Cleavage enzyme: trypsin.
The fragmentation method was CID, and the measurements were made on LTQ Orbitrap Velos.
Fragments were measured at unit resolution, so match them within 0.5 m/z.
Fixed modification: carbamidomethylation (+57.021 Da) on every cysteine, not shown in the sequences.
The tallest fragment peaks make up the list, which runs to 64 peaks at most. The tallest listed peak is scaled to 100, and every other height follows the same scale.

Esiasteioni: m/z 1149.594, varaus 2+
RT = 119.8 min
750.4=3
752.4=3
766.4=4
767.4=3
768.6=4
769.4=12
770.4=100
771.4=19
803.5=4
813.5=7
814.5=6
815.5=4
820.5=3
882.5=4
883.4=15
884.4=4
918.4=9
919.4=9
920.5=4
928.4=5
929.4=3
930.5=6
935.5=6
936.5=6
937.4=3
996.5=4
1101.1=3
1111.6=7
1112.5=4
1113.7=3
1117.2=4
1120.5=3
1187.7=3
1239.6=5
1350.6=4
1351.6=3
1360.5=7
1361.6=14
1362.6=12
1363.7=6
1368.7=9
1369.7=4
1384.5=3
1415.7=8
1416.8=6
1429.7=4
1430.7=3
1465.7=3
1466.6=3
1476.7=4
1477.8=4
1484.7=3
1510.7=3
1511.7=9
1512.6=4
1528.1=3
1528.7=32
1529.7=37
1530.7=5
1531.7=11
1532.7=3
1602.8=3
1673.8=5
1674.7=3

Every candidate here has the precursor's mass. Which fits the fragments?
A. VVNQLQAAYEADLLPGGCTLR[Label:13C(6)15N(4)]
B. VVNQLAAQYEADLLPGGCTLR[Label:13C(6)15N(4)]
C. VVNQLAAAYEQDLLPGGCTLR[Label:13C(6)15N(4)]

The answer is VVNQLAAAYEQDLLPGGCTLR[Label:13C(6)15N(4)], option C. The number of matched b and y ions is 8 for A, 10 for B and 16 for C.

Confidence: confident, 99%
Annotation: b8-NH3 = 750.4; y7-H2O = 752.4; y13^2+ = 766.4; b8 = 767.4; y7 = 770.4; y7 iso1 = 771.4; y8 = 883.4; y8 iso1 = 884.4; b9 = 930.5; y9 = 996.5; y10 = 1111.6; y10 iso1 = 1112.5; b11 = 1187.7; y11 = 1239.6; y12-H2O = 1350.6; y12 = 1368.7; y12 iso1 = 1369.7; b13 = 1415.7; b13 iso1 = 1416.8; b14-H2O = 1510.7; b14-NH3 = 1511.7; b14-NH3 iso1 = 1512.6; b14 = 1528.7; b14 iso1 = 1529.7; y13 = 1531.7; y13 iso1 = 1532.7; y14 = 1602.8; y15 = 1673.8; y15 iso1 = 1674.7